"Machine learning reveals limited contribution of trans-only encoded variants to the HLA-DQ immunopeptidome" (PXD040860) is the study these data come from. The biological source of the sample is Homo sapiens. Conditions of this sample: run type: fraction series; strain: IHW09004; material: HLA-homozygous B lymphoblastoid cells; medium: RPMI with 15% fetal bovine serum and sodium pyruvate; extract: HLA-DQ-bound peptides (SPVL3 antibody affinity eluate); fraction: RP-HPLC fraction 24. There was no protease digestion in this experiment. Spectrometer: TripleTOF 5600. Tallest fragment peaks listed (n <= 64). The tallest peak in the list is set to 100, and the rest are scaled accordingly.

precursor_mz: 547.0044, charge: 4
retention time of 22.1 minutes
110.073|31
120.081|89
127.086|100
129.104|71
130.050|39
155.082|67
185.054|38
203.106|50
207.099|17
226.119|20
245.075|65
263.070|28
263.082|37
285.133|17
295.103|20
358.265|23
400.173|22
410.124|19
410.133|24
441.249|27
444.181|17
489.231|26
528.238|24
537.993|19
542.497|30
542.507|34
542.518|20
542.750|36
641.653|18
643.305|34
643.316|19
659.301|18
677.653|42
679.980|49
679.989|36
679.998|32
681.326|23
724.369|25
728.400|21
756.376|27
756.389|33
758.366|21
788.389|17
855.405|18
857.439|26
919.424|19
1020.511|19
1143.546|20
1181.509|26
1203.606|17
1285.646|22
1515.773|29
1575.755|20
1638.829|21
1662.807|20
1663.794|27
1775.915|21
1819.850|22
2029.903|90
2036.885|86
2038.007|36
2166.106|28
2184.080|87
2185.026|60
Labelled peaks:
| m/z | ion |
|---|---|
| 263.082 | y2 +DE |
| 410.124 | y3 +M[Oxidation] |
| 1181.509 | y9 |
| 677.653 | y17³⁺ |
| 155.082 | b2 +GP |
| 444.181 | b5 +SSD |
| 643.305 | b7 +KA |
| 756.389 | b8 +L |
| 857.439 | b9 +T |
| 1515.773 | b14 |
| 758.366 | b14²⁺ |
| 1662.807 | b15 +F |
| 1775.915 | b16 +L |
| 641.653 | b17³⁺ +M[Oxidation] |
| 2038.007 | b18 +D |
| 679.989 | b18³⁺ |
| 130.050 | y1-H2O |
| 245.075 | y2-H2O |
| 681.326 | b13-NH3²⁺ |
| 127.086 | a2 |
| 728.400 | a8 |
| 542.497 | prec-H2O⁴⁺ |
| 542.750 | prec-NH3⁴⁺ |
| 2185.026 | prec |
| 263.070 | internal-M[Oxidation]D |
| 285.133 | internal-HF |
| 110.073 | Imm-H |
| 120.081 | Imm-F |
| 1663.794 | b15+i |
Peptide: GPSSDKALTFMKDHFLM[Oxidation]DE
Chance of being right: 95%
Modifications: oxidation on M17; Chemical formula: C95H145N23O32S2; Mass error: +0.8 ppm; Matched intensity: 49%; Protein: Semaphorin-4A (SEMA4A, Q9H3S1); Position in protein: 382-400; Observed mass: 2183.988 Da; Stretches of unproven order: G1-P2, S3-D5, K6-A7, M11-H14